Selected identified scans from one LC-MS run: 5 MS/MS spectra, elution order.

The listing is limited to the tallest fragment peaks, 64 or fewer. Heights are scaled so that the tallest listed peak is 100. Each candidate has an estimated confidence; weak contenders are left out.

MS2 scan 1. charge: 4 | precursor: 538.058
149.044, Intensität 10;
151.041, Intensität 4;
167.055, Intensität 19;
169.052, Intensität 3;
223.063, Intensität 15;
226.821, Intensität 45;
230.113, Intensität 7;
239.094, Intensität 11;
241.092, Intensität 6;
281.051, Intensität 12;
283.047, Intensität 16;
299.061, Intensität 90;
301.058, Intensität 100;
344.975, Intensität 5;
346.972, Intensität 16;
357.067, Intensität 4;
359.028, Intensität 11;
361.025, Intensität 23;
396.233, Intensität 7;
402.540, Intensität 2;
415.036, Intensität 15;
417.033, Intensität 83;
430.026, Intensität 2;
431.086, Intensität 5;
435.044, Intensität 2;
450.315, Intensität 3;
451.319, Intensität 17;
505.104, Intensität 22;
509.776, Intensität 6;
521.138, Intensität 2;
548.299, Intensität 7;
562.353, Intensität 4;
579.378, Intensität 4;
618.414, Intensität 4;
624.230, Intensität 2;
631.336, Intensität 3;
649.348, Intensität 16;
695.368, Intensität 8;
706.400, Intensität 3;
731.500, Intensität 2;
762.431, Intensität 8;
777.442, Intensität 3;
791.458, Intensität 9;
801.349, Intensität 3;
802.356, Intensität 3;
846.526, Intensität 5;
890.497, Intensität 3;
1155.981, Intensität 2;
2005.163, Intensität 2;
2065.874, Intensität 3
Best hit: [TMTpro]-ENTLQQAVGLPDQK[TMTpro] - 90%
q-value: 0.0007
Stretches of unproven order: E1-N2, Q6-L10, P11-D12
Peak identities:
149.044, Intensität 10 <n/a>;
151.041, Intensität 4 <n/a>;
167.055, Intensität 19 <n/a>;
169.052, Intensität 3 <n/a>;
223.063, Intensität 15 <n/a>;
226.821, Intensität 45 <n/a>;
230.113, Intensität 7 <n/a>;
239.094, Intensität 11 <n/a>;
241.092, Intensität 6 <n/a>;
281.051, Intensität 12 <n/a>;
283.047, Intensität 16 <n/a>;
299.061, Intensität 90 <n/a>;
301.058, Intensität 100 <n/a>;
344.975, Intensität 5 <n/a>;
346.972, Intensität 16 <n/a>;
357.067, Intensität 4 <n/a>;
359.028, Intensität 11 <n/a>;
361.025, Intensität 23 <n/a>;
396.233, Intensität 7 <y4(2+)>;
402.540, Intensität 2 <n/a>;
415.036, Intensität 15 <n/a>;
417.033, Intensität 83 <n/a>;
430.026, Intensität 2 <n/a>;
431.086, Intensität 5 <n/a>;
435.044, Intensität 2 <n/a>;
450.315, Intensität 3 <n/a>;
451.319, Intensität 17 <y1>;
505.104, Intensität 22 <n/a>;
509.776, Intensität 6 <n/a>;
521.138, Intensität 2 <n/a>;
548.299, Intensität 7 <b2>;
562.353, Intensität 4 <y2-NH3>;
579.378, Intensität 4 <y2>;
618.414, Intensität 4 <n/a>;
624.230, Intensität 2 <n/a>;
631.336, Intensität 3 <b3-H2O>;
649.348, Intensität 16 <b3>;
695.368, Intensität 8 <n/a>;
706.400, Intensität 3 <n/a>;
731.500, Intensität 2 <n/a>;
762.431, Intensität 8 <b4>;
777.442, Intensität 3 <n/a>;
791.458, Intensität 9 <y4>;
801.349, Intensität 3 <n/a>;
802.356, Intensität 3 <n/a>;
846.526, Intensität 5 <n/a>;
890.497, Intensität 3 <b5>;
1155.981, Intensität 2 <n/a>;
2005.163, Intensität 2 <n/a>;
2065.874, Intensität 3 <n/a>

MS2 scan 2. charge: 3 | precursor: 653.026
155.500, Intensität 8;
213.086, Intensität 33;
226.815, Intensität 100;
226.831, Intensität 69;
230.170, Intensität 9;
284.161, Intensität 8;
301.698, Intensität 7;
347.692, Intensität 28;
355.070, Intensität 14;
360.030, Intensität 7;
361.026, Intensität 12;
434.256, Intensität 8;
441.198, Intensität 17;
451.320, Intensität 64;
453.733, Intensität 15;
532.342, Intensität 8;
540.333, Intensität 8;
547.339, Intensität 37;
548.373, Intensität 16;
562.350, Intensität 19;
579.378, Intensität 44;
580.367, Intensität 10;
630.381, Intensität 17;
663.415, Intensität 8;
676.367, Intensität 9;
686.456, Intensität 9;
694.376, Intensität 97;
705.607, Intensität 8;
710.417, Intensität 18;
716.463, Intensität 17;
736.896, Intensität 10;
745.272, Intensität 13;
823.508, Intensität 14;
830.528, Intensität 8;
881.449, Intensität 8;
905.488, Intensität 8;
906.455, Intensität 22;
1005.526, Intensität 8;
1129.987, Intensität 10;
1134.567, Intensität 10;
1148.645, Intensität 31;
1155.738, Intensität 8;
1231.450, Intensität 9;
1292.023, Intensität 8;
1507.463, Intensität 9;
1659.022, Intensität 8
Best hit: [TMTpro]-ELM[Oxidation]PDVELMQK[TMTpro] - 99%
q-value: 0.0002
Stretches of unproven order: P4-D5
Peak identities:
155.500, Intensität 8 <n/a>;
213.086, Intensität 33 <internal PD>;
226.815, Intensität 100 <n/a>;
226.831, Intensität 69 <n/a>;
230.170, Intensität 9 <n/a>;
284.161, Intensität 8 <n/a>;
301.698, Intensität 7 <n/a>;
347.692, Intensität 28 <n/a>;
355.070, Intensität 14 <n/a>;
360.030, Intensität 7 <n/a>;
361.026, Intensität 12 <n/a>;
434.256, Intensität 8 <b1>;
441.198, Intensität 17 <internal PDVE>;
451.320, Intensität 64 <y1>;
453.733, Intensität 15 <n/a>;
532.342, Intensität 8 <n/a>;
540.333, Intensität 8 <n/a>;
547.339, Intensität 37 <b2>;
548.373, Intensität 16 <n/a>;
562.350, Intensität 19 <y2-NH3>;
579.378, Intensität 44 <y2>;
580.367, Intensität 10 <n/a>;
630.381, Intensität 17 <b3-CH4SO>;
663.415, Intensität 8 <n/a>;
676.367, Intensität 9 <b3-H2O>;
686.456, Intensität 9 <n/a>;
694.376, Intensität 97 <b3>;
705.607, Intensität 8 <n/a>;
710.417, Intensität 18 <y3>;
716.463, Intensität 17 <n/a>;
736.896, Intensität 10 <n/a>;
745.272, Intensität 13 <n/a>;
823.508, Intensität 14 <y4>;
830.528, Intensität 8 <n/a>;
881.449, Intensität 8 <n/a>;
905.488, Intensität 8 <n/a>;
906.455, Intensität 22 <b5>;
1005.526, Intensität 8 <b6>;
1129.987, Intensität 10 <n/a>;
1134.567, Intensität 10 <b7>;
1148.645, Intensität 31 <n/a>;
1155.738, Intensität 8 <n/a>;
1231.450, Intensität 9 <n/a>;
1292.023, Intensität 8 <n/a>;
1507.463, Intensität 9 <n/a>;
1659.022, Intensität 8 <n/a>

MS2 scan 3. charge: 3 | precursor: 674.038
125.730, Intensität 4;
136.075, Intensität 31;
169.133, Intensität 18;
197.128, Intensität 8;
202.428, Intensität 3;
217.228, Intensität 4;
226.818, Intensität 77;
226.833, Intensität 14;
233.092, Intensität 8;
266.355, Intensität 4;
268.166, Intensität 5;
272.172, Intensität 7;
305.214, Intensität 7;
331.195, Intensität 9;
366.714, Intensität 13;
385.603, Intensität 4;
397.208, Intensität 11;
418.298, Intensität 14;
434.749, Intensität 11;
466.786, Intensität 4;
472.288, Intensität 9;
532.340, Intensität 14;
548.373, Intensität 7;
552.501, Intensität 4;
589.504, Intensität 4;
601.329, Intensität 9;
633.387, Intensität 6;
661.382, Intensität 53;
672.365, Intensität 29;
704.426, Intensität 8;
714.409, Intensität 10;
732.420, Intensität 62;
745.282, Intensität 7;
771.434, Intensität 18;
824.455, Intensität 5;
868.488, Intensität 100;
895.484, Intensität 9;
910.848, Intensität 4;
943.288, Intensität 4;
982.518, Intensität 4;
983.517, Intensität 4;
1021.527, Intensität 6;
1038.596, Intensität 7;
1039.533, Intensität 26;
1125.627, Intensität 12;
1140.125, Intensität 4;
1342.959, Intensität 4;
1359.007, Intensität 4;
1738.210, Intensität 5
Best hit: [TMTpro]-LNEAYSGLPVAEVTPR - 99%
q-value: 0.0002
Stretches of unproven order: V13-T14, P15-R16
Peak identities:
125.730, Intensität 4 <n/a>;
136.075, Intensität 31 <imm Y>;
169.133, Intensität 18 <internal PV-CO>;
197.128, Intensität 8 <internal PV>;
202.428, Intensität 3 <n/a>;
217.228, Intensität 4 <n/a>;
226.818, Intensität 77 <n/a>;
226.833, Intensität 14 <n/a>;
233.092, Intensität 8 <n/a>;
266.355, Intensität 4 <n/a>;
268.166, Intensität 5 <internal GLP>;
272.172, Intensität 7 <y2>;
305.214, Intensität 7 <cleaved tag>;
331.195, Intensität 9 <n/a>;
366.714, Intensität 13 <n/a>;
385.603, Intensität 4 <n/a>;
397.208, Intensität 11 <internal PVAE>;
418.298, Intensität 14 <b1>;
434.749, Intensität 11 <y8(2+)>;
466.786, Intensität 4 <n/a>;
472.288, Intensität 9 <y4>;
532.340, Intensität 14 <b2>;
548.373, Intensität 7 <n/a>;
552.501, Intensität 4 <n/a>;
589.504, Intensität 4 <n/a>;
601.329, Intensität 9 <y5>;
633.387, Intensität 6 <a3>;
661.382, Intensität 53 <b3>;
672.365, Intensität 29 <y6>;
704.426, Intensität 8 <a4>;
714.409, Intensität 10 <b4-H2O>;
732.420, Intensität 62 <b4>;
745.282, Intensität 7 <n/a>;
771.434, Intensität 18 <y7>;
824.455, Intensität 5 <n/a>;
868.488, Intensität 100 <y8>;
895.484, Intensität 9 <b5>;
910.848, Intensität 4 <n/a>;
943.288, Intensität 4 <n/a>;
982.518, Intensität 4 <b6>;
983.517, Intensität 4 <b6+i>;
1021.527, Intensität 6 <b7-H2O>;
1038.596, Intensität 7 <y10>;
1039.533, Intensität 26 <b7>;
1125.627, Intensität 12 <y11>;
1140.125, Intensität 4 <n/a>;
1342.959, Intensität 4 <n/a>;
1359.007, Intensität 4 <n/a>;
1738.210, Intensität 5 <n/a>

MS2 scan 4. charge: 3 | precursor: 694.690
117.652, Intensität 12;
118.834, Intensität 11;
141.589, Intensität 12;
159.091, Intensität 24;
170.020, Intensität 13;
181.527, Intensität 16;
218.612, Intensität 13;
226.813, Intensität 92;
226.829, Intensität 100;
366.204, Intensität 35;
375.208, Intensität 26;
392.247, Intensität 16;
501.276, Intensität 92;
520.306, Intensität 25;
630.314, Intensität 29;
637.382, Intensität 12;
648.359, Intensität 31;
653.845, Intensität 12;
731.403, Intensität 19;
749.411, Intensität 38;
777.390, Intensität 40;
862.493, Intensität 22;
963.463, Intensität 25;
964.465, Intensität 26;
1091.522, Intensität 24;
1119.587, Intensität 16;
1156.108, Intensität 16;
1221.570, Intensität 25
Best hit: [TMTpro]-SQQTLEQWFEPGTAR - 99%
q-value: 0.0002
Stretches of unproven order: P11-R15
Peak identities:
117.652, Intensität 12 <n/a>;
118.834, Intensität 11 <n/a>;
141.589, Intensität 12 <n/a>;
159.091, Intensität 24 <imm W>;
170.020, Intensität 13 <n/a>;
181.527, Intensität 16 <n/a>;
218.612, Intensität 13 <n/a>;
226.813, Intensität 92 <n/a>;
226.829, Intensität 100 <n/a>;
366.204, Intensität 35 <n/a>;
375.208, Intensität 26 <n/a>;
392.247, Intensität 16 <b1>;
501.276, Intensität 92 <y5>;
520.306, Intensität 25 <b2>;
630.314, Intensität 29 <y6>;
637.382, Intensität 12 <n/a>;
648.359, Intensität 31 <b3>;
653.845, Intensität 12 <n/a>;
731.403, Intensität 19 <b4-H2O>;
749.411, Intensität 38 <b4>;
777.390, Intensität 40 <y7>;
862.493, Intensität 22 <b5>;
963.463, Intensität 25 <y8>;
964.465, Intensität 26 <y8+i>;
1091.522, Intensität 24 <y9>;
1119.587, Intensität 16 <b7>;
1156.108, Intensität 16 <n/a>;
1221.570, Intensität 25 <n/a>

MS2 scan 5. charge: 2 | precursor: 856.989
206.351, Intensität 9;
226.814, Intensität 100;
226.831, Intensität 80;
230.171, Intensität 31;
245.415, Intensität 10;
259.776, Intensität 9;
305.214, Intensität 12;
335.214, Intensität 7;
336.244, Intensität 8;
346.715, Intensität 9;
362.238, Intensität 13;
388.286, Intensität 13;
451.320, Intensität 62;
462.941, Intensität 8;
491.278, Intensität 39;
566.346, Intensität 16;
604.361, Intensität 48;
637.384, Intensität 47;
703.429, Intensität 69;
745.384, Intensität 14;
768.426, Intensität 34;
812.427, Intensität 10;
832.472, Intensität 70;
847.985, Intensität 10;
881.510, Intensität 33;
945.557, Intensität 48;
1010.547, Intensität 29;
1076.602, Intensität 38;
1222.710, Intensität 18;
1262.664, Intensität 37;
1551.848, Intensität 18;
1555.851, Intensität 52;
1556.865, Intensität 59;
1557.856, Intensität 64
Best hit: [TMTpro]-GELVELMADK[TMTpro] - 99%
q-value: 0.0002
Stretches of unproven order: none
Peak identities:
206.351, Intensität 9 <n/a>;
226.814, Intensität 100 <n/a>;
226.831, Intensität 80 <n/a>;
230.171, Intensität 31 <n/a>;
245.415, Intensität 10 <n/a>;
259.776, Intensität 9 <n/a>;
305.214, Intensität 12 <cleaved tag>;
335.214, Intensität 7 <n/a>;
336.244, Intensität 8 <n/a>;
346.715, Intensität 9 <n/a>;
362.238, Intensität 13 <b1>;
388.286, Intensität 13 <n/a>;
451.320, Intensität 62 <y1>;
462.941, Intensität 8 <n/a>;
491.278, Intensität 39 <b2>;
566.346, Intensität 16 <y2>;
604.361, Intensität 48 <b3>;
637.384, Intensität 47 <y3>;
703.429, Intensität 69 <b4>;
745.384, Intensität 14 <n/a>;
768.426, Intensität 34 <y4>;
812.427, Intensität 10 <n/a>;
832.472, Intensität 70 <b5>;
847.985, Intensität 10 <precursor-H2O(2+)>;
881.510, Intensität 33 <y5>;
945.557, Intensität 48 <b6>;
1010.547, Intensität 29 <y6>;
1076.602, Intensität 38 <b7>;
1222.710, Intensität 18 <y8>;
1262.664, Intensität 37 <b9>;
1551.848, Intensität 18 <n/a>;
1555.851, Intensität 52 <n/a>;
1556.865, Intensität 59 <n/a>;
1557.856, Intensität 64 <n/a>

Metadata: Digestion protease: trypsin. Instrument: Orbitrap Fusion Lumos.